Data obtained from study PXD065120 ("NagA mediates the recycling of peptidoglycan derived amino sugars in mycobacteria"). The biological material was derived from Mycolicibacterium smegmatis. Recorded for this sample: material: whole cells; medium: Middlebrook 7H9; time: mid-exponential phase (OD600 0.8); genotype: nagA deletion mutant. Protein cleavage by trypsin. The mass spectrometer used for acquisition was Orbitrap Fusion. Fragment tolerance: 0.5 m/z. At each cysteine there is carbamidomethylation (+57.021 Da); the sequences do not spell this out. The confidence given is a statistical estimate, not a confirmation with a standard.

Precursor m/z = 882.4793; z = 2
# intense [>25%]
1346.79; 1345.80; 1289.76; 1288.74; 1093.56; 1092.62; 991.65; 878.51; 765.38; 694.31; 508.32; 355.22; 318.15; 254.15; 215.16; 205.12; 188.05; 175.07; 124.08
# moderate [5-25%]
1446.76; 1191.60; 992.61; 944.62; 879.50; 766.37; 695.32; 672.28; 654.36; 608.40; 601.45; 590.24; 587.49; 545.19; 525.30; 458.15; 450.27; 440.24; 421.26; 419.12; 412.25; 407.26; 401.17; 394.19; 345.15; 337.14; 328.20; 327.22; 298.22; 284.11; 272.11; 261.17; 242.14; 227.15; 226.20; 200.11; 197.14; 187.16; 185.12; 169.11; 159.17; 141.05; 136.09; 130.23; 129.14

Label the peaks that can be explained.
y1 +R at 175.07; y3 +FV at 421.26; y4 +S at 508.32; y5 +W at 694.31; y6 +A at 765.38; y7 +L at 878.51; y8 +I at 991.65; y9 +T at 1092.62; y10 +V at 1191.60; y11 +P at 1288.74; y12 +G at 1345.80; y13 +T at 1446.76; b2 +GM[+15.9949] at 205.12; b3 +L at 318.15; b4 +T at 419.12; b7 +GPV at 672.28; y10-18^2 at 587.49; b2-18 at 187.16; b4-18 at 401.17; b5-18 at 458.15; b7-18 at 654.36; a6 at 545.19; imm(W) at 159.17; y5 isotope at 695.32; y6 isotope at 766.37; y7 isotope at 879.50; y8 isotope at 992.61; y9 isotope at 1093.56; y11 isotope at 1289.76; y12 isotope at 1346.79

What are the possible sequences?
GM[+15.9949]LTGPVTILAWSFVR (0.99)